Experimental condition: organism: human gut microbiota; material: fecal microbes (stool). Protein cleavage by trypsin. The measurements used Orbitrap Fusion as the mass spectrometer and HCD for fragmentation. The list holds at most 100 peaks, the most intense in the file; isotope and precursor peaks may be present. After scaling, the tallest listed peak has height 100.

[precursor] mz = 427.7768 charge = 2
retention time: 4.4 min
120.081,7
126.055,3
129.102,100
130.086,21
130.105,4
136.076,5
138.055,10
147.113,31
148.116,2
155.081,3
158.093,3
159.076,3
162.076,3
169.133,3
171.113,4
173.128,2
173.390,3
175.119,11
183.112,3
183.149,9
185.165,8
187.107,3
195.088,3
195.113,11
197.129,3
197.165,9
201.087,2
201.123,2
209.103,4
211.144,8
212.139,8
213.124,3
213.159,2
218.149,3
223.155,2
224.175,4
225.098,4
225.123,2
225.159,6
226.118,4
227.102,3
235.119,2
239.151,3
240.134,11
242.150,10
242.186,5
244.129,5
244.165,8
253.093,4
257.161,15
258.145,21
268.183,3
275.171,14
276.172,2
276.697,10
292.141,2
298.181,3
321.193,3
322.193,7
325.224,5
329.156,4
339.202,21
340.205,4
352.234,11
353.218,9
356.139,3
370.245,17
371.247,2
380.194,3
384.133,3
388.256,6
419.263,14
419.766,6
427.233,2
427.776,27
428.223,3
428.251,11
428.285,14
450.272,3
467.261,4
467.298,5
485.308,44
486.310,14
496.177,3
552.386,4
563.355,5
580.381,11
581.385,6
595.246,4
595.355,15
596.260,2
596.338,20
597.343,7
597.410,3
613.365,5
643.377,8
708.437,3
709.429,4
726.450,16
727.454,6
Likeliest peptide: KLQPIQK
ID confidence: 0.90
Runners-up: nothing close
Calculated monoisotopic mass: 853.5385 Da
Precursor error: +0.6 ppm
Matched intensity: 62%
Cleavages seen: 6 of 6
Residues whose order the peaks leave open: none
Peak annotations:
129.102 → y1-H2O
130.086 → y1-NH3
130.105 → y1-H2O M+1
147.113 → y1
148.116 → y1 M+1
224.175 → b2-H2O
225.159 → b2-NH3
242.186 → b2
257.161 → y2-H2O
258.145 → y2-NH3
275.171 → y2
276.172 → y2 M+1
339.202 → internal LQP
340.205 → internal LQP M+1
352.234 → b3-H2O
353.218 → b3-NH3
370.245 → b3
371.247 → b3 M+1
388.256 → y3
419.263 → precursor-NH3^2
419.766 → precursor-NH3^2 M+1
427.776 → precursor^2
450.272 → b4-NH3
467.261 → internal QPIQ
467.298 → b4
485.308 → y4
486.310 → y4 M+1
552.386 → a5
563.355 → b5-NH3
580.381 → b5
581.385 → b5 M+1
596.338 → y5-NH3
597.343 → y5-NH3 M+1
613.365 → y5
708.437 → b6
709.429 → y6-NH3
726.450 → y6
727.454 → y6 M+1